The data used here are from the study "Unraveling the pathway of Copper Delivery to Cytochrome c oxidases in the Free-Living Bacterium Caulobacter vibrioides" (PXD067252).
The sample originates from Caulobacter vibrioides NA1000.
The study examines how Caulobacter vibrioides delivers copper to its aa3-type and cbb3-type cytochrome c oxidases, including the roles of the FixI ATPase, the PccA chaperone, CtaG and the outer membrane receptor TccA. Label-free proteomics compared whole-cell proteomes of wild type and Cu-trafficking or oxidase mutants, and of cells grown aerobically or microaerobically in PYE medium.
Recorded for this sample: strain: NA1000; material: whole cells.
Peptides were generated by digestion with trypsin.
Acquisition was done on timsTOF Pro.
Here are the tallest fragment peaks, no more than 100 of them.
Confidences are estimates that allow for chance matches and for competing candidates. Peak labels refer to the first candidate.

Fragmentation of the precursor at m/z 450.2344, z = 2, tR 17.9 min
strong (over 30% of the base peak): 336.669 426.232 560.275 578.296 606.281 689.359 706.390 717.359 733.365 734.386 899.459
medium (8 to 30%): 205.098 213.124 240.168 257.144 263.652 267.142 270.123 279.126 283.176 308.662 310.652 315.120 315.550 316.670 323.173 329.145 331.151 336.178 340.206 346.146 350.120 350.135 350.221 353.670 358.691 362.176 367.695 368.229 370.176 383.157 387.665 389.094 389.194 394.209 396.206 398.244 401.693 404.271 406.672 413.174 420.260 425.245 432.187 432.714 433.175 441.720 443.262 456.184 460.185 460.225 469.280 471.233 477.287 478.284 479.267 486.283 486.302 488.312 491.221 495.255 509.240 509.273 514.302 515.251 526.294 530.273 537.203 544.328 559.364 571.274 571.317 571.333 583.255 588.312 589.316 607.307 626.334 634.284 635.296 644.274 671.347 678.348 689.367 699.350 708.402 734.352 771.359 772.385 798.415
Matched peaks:
b2-NH3: 240.168
y2: 329.145
b6-H2O^2+: 358.691
b6^2+: 367.695
b3-NH3: 368.229
prec-NH3^2+: 441.720
a4: 486.302
b4: 514.302
b5: 571.317
a6: 706.390
b6-NH3: 717.359
b6: 734.386
y6: 771.359
prec: 899.459
Top hit: KKQEGYF
How sure: 90%
Other contenders: none found
PTMs: none
Theoretical neutral mass: 898.4549 Da
Intensity explained: 25%
Order taken from the database: K2-E4